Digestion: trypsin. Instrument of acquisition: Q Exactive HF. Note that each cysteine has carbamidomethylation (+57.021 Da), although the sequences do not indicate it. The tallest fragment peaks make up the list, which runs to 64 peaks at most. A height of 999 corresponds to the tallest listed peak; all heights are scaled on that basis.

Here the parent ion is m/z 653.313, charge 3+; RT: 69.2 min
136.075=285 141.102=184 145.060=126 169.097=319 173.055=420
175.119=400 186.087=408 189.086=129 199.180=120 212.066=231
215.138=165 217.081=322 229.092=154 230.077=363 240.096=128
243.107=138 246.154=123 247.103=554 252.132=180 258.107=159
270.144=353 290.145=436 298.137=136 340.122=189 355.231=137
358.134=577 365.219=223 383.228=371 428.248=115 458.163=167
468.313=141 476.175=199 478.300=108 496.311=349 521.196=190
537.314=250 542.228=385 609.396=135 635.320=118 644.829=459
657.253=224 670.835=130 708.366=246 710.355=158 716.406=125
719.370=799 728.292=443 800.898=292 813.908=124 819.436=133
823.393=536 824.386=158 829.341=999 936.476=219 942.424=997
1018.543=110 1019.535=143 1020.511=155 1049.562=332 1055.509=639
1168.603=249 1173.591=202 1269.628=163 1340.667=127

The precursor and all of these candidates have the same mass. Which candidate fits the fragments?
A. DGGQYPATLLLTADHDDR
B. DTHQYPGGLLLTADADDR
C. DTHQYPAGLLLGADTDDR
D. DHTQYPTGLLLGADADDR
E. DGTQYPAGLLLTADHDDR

The answer is A, DGGQYPATLLLTADHDDR. b and y ions matched in the spectrum: 19 for A, 3 for B, 3 for C, 2 for D and 10 for E.

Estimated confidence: 0.99
Ion assignments: 136.075: imm(Y), 141.102: internal PA-CO, 145.060: a2, 169.097: internal PA, 173.055: b2, 175.119: y1, 186.087: internal GQ, 212.066: b3-H2O, 215.138: internal TL, 230.077: b3, 243.107: internal GGQ, 252.132: internal PAT-H2O, 270.144: internal PAT, 290.145: y2, 340.122: b4-H2O, 358.134: b4, 383.228: internal PATL, 496.311: internal PATLL, 521.196: b5, 542.228: y4, 609.396: internal PATLLL, 635.320: y11 2+, 657.253: y5, 670.835: y12 2+, 710.355: y13-H2O 2+, 719.370: y13 2+, 728.292: y6, 800.898: y14 2+, 829.341: y7, 942.424: y8, 1055.509: y9, 1168.603: y10, 1269.628: y11, 1340.667: y12